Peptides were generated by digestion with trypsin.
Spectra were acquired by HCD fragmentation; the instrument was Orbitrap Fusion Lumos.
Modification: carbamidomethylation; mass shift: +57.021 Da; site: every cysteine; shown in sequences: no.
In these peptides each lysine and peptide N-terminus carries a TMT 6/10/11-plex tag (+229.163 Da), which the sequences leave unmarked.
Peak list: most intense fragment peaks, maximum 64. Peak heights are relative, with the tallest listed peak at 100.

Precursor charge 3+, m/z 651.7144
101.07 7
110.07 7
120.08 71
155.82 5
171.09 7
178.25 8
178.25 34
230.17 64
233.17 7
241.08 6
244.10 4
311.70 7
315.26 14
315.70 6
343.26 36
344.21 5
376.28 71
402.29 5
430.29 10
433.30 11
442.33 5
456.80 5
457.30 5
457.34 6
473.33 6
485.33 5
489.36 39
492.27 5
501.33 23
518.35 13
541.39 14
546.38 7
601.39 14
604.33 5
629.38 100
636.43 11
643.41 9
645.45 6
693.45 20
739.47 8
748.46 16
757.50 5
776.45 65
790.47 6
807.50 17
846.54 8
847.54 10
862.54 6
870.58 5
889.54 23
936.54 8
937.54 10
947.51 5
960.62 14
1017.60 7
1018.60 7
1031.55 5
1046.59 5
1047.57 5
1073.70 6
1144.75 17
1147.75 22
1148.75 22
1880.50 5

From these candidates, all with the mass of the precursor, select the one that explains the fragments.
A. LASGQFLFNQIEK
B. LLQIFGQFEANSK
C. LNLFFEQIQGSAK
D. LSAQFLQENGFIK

Answer: D (LSAQFLQENGFIK). b and y ions with a match: 3 for A, 2 for B, 3 for C and 13 for D.

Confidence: secure
Peak annotations: 101.07 Q immonium, 120.08 F immonium, 230.17 cleaved tag, 315.26 a1, 343.26 b1, 376.28 y1, 402.29 a2, 430.29 b2, 473.33 a3, 489.36 y2, 501.33 b3, 601.39 a4, 629.38 b4, 636.43 y3, 693.45 y4, 748.46 a5, 776.45 b5, 790.47 y5-NH3, 807.50 y5, 889.54 b6, 936.54 y6, 1017.60 b7, 1018.60 b7 M+1, 1046.59 y7-H2O, 1047.57 y7-NH3